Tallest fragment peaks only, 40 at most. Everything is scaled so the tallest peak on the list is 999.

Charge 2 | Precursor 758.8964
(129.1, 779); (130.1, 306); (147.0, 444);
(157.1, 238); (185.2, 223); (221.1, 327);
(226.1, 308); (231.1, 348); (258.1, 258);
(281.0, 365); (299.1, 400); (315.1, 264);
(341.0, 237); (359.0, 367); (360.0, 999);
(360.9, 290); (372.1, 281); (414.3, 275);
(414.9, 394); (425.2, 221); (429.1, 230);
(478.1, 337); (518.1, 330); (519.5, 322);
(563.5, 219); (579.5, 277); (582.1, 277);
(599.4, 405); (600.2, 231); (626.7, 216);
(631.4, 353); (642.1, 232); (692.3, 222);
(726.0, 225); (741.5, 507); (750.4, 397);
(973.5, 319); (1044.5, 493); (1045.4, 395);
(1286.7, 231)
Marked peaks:
y1-H2O: 129.1
y1: 147.0
b2: 231.1
b3: 360.0
b3 13C: 360.9
y3-H2O: 372.1
y4: 518.1
y10++: 579.5
y5: 631.4
y8: 973.5
y9: 1044.5
y9 13C: 1045.4
y11: 1286.7
Call: TEEIANDIIKENK
Confidence: 0.99
Calculated monoisotopic mass: 1515.7781 Da | Explained intensity: 41% | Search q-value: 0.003 | Measured neutral mass: 1515.778 Da | Order not fixed by the main ion series: T1-E2, N6-I8, K10-N12

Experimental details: Sample: Xenopus laevis. Sample details: material: egg extract; extract: biotinylated H3.3 N-terminal tail peptide pull-down, streptavidin beads. Enzyme: trypsin. MS2 spectra: HCD, acquired on Orbitrap Fusion. Fragment tolerance: 0.5 m/z.